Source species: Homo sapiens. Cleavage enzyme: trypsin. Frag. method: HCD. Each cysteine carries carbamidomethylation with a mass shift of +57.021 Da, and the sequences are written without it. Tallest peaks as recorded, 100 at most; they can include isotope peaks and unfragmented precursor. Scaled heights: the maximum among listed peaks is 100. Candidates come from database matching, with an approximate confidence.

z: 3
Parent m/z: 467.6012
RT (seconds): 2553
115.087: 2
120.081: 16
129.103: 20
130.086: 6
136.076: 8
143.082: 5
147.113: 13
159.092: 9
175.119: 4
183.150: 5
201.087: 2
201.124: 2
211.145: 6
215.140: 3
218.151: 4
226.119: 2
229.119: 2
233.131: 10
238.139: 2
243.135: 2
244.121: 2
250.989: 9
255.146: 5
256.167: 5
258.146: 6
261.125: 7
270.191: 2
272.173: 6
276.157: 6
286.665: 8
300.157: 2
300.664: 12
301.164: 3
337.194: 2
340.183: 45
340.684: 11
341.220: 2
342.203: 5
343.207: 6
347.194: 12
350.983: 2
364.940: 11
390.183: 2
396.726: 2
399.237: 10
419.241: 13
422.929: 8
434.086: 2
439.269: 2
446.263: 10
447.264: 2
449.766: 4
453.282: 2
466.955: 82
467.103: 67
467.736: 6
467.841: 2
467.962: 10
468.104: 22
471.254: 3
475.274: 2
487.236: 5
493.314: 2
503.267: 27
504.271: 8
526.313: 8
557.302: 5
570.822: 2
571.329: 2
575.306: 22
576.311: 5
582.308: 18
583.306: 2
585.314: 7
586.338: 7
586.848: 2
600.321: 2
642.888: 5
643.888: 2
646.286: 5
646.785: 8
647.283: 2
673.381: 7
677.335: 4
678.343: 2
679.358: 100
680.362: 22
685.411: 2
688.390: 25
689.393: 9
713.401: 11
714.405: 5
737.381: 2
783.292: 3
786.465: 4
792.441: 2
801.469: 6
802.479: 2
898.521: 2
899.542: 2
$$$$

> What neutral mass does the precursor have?
1399.782 Da. Working: subtract the proton mass 1.00728 from the m/z, then multiply by 3.

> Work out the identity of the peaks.
y1-H2O 129.10; y1-NH3 130.09; y1 147.11; b2-NH3 226.12; b4-H2O++ 243.14; y2-H2O 258.15; y2 276.16; int. EVA 300.16; b5++ 300.66; b5++ iso1 301.16; int. LEV 342.20; y3 347.19; b3 390.18; b4-CH4SO 439.27; y4 446.26; y4 iso1 447.26; y8++ 449.77; a4 475.27; b4 503.27; b4 iso1 504.27; y10-H2O++ 570.82; y5 575.31; y5 iso1 576.31; b5-H2O 582.31; b5-H2O iso1 583.31; b5 600.32; a6 685.41; y6 688.39; y6 iso1 689.39; b6 713.40; b6 iso1 714.41; y7 801.47; y7 iso1 802.48; y8 898.52

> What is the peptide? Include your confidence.
NKM(+15.99)LPLLEVAEK
Reliability: 99%
Probable second peptide in the scan: AALPYFPR, 2+, precursor 467.76. Ions: b2 143.08; y1 175.12; b3 256.17; y2 272.17; y3 419.24; y5 679.36; y6 792.44